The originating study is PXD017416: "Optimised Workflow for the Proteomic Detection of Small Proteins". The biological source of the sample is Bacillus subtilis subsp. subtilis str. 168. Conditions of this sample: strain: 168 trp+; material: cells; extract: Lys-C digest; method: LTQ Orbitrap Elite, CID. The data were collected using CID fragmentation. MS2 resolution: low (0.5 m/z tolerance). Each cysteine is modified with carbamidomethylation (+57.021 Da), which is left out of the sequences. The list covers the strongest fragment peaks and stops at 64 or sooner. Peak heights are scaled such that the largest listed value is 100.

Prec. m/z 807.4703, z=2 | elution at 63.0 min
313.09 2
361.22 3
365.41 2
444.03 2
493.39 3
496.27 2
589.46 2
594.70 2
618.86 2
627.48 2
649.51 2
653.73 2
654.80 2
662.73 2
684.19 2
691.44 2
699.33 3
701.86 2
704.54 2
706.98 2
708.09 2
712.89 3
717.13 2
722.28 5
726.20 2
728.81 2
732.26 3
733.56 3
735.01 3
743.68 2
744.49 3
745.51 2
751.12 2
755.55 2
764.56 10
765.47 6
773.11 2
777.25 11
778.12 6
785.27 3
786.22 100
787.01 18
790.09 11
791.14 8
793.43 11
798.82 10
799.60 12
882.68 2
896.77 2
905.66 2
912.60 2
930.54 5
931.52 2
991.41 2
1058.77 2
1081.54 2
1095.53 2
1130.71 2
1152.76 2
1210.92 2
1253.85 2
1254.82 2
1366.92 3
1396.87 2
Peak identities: no assignments
Plausible peptides: unidentified
Measured neutral mass: 1612.926 Da